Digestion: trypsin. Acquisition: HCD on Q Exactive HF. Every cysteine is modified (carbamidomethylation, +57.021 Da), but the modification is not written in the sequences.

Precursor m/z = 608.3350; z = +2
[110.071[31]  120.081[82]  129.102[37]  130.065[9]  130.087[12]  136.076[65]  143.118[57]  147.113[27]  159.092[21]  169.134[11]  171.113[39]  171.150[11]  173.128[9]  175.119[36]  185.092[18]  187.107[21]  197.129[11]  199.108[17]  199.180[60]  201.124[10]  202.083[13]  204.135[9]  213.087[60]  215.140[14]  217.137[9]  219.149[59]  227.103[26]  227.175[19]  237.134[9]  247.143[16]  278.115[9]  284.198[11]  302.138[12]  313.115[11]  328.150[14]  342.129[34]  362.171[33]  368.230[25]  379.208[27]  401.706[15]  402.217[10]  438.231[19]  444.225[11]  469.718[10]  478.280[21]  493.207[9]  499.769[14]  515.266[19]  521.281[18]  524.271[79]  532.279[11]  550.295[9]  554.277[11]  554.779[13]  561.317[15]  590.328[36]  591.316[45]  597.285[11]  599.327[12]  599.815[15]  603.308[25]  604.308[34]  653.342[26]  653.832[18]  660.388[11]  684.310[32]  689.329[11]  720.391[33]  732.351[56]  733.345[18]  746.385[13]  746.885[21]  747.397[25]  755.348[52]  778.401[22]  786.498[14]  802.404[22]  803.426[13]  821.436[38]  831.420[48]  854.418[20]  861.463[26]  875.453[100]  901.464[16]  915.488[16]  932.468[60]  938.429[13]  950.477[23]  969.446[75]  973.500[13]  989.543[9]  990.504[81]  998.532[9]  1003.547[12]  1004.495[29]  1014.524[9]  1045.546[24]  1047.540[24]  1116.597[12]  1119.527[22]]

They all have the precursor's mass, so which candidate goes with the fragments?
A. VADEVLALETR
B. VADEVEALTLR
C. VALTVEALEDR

Final answer: C, VALTVEALEDR.

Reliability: secure, 99%
Peak annotations: 932.468 = y(8); 143.118 = a(2); 732.351 = y(6); 831.420 = y(7); 171.113 = b(2); 175.119 = y(1); 603.308 = y(5); 1045.546 = y(9); 599.815 = precursor-NH3 2+; 1116.597 = y(10); 599.327 = precursor-H2O 2+; 284.198 = b(3)
Apparently also in the isolation window: LIENSVCLLR/2 at m/z 608.84, with 227.175 = b(2); 561.317 = y(4); 660.388 = y(5); 861.463 = y(7); 990.504 = y(8)